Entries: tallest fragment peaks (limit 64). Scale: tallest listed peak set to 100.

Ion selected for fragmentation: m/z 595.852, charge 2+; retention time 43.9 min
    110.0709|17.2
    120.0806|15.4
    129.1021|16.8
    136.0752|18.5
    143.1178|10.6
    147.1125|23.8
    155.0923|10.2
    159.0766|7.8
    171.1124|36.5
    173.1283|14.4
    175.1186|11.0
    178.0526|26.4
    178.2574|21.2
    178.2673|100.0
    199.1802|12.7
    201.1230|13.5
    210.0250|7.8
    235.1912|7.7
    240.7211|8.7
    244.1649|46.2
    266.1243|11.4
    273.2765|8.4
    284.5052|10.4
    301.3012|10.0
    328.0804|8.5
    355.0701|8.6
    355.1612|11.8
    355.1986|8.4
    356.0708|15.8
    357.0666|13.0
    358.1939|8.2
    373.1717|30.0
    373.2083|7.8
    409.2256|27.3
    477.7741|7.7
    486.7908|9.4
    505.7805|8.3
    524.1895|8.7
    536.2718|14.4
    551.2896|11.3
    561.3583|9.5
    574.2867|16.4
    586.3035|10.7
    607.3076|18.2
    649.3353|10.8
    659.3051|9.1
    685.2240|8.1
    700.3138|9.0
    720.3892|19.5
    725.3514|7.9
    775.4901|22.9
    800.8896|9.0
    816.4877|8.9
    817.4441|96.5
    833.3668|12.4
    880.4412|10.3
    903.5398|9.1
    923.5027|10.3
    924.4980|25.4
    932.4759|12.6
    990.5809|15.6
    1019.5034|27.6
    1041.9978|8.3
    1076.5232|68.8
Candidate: LSSQTITTIVK
Probability correct: 90%
Modified residues: none | Calculated mass: 1189.6918 Da | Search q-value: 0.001 | Measured neutral mass: 1189.689 Da | Stretches of unproven order: L1-S2, S3-Q4, T5-I6, T7-V10
Explained peaks:
129.10  y1-H2O
147.11  y1
173.13  a2
201.12  b2
486.79  y9-H2O²⁺
561.36  y5
775.49  y7
990.58  y9

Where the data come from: Experimental condition: organism: Papio (baboon). The protease used was trypsin. Acquired on Orbitrap Fusion Lumos with HCD.